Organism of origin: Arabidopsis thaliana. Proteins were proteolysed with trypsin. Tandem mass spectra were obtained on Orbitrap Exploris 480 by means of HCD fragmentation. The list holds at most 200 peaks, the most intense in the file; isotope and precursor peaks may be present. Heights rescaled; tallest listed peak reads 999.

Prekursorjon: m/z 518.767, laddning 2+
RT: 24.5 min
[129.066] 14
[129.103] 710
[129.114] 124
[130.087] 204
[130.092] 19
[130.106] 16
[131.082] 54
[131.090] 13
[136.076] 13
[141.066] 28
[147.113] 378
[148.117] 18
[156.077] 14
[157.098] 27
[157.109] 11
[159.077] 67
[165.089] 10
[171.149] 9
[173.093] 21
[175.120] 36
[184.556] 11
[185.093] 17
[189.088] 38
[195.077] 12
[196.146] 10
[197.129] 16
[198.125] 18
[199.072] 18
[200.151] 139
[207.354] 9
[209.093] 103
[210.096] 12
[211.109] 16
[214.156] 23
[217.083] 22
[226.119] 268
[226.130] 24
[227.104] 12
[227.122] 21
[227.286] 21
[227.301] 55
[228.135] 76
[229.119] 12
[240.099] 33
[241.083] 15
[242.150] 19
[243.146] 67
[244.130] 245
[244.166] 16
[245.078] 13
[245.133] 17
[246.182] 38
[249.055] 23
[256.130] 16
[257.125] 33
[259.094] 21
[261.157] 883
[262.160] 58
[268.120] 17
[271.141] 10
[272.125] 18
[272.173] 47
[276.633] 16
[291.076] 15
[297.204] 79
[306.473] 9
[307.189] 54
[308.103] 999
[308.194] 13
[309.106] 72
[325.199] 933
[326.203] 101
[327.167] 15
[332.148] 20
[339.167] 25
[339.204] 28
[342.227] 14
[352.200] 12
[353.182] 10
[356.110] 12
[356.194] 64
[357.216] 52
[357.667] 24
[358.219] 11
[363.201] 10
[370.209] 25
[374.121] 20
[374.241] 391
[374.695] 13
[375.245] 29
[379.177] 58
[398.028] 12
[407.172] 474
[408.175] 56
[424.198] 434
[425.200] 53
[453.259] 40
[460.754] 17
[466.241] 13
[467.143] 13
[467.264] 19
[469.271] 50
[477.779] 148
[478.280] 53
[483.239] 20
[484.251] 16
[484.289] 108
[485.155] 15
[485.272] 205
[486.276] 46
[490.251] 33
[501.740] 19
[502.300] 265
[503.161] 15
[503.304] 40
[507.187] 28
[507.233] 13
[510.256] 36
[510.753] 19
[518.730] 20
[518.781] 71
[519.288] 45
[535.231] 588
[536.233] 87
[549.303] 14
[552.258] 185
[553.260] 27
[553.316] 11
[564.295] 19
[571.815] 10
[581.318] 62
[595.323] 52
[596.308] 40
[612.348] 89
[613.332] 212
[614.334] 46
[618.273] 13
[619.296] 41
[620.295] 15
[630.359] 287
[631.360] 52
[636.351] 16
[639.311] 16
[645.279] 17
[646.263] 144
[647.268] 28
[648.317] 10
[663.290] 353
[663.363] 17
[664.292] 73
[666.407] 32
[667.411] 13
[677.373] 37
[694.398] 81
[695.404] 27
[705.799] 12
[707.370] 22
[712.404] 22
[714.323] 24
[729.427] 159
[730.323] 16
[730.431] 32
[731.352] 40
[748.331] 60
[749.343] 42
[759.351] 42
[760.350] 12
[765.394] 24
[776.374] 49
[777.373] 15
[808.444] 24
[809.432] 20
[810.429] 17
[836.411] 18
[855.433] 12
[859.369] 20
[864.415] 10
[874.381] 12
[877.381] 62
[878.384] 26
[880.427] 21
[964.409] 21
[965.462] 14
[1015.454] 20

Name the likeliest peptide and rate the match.
RC[Trioxidation]VQQINK
Estimated probability: 0.90
Could also be: nothing close

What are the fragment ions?
129.10 (y1-H2O), 129.11 (a1), 130.09 (y1-NH3), 147.11 (y1), 148.12 (y1 13C), 214.16 (int. QI-CO), 228.14 (int. VQ), 242.15 (int. QI), 243.15 (y2-H2O), 244.13 (y2-NH3), 245.13 (y2-NH3 13C), 257.13 (int. QQ), 261.16 (y2), 262.16 (y2 13C), 268.12 (b4^2+), 291.08 (b2-NH3), 308.10 (b2), 309.11 (b2 13C), 332.15 (b5^2+), 356.19 (int. VQQ), 357.22 (y3-NH3), 358.22 (y3-NH3 13C), 370.21 (int. QQI), 374.24 (y3), 375.25 (y3 13C), 379.18 (a3), 407.17 (b3), 408.18 (b3 13C), 484.25 (int. QQIN), 484.29 (y4-H2O), 485.27 (y4-NH3), 486.28 (y4-NH3 13C), 502.30 (y4), 503.30 (y4 13C), 507.19 (int. C[Trioxidation]VQQ), 507.23 (a4), 510.26 (prec-NH3^2+), 510.75 (prec-NH3^2+ 13C), 535.23 (b4), 536.23 (b4 13C), 613.33 (y5-NH3), 614.33 (y5-NH3 13C), 630.36 (y5), 631.36 (y5 13C), 645.28 (b5-H2O), 646.26 (b5-NH3), 647.27 (b5-NH3 13C), 663.29 (b5), 664.29 (b5 13C), 712.40 (y6-NH3), 729.43 (y6), 730.43 (y6 13C), 759.35 (b6-NH3), 760.35 (b6-NH3 13C), 776.37 (b6), 777.37 (b6 13C), 880.43 (y7)

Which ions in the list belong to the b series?
b2, b3, b4, b5 and b6.

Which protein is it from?
Hsp70-Hsp90 organizing protein 1 (HOP1, Q9LNB6), residues 493 to 500; number of other genes with the same peptide: 4.

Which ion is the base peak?
What appears at m/z 308.103 is b2, namely the first 2 residues (RC), charge 1+.